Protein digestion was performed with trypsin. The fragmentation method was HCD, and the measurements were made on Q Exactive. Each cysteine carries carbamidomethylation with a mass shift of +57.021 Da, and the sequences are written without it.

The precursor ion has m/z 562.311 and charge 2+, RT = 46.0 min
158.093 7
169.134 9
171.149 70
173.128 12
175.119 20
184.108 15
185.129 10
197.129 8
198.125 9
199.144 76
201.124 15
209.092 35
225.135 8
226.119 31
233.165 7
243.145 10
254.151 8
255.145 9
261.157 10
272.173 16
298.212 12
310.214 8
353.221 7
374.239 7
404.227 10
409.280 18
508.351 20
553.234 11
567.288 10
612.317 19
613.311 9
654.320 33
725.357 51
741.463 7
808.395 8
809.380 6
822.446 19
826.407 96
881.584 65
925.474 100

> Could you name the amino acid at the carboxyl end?
Arginine (R).

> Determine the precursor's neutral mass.
It is 1122.607 Da, since (m/z − 1.00728) × 2 gives that value.

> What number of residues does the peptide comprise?
Residue count: 10.

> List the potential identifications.
VVVTASYTQR
ID confidence: very high

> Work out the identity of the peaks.
y8 (925.474); y7 (826.407); b2 (199.144); a2 (171.149); y6 (725.357); y5 (654.320); y1 (175.119); internal VT (201.124); b3 (298.212); internal VT-CO (173.128); y4 (567.288); y3 (404.227); y7-H2O (808.395); y1-NH3 (158.093); y7-NH3 (809.380)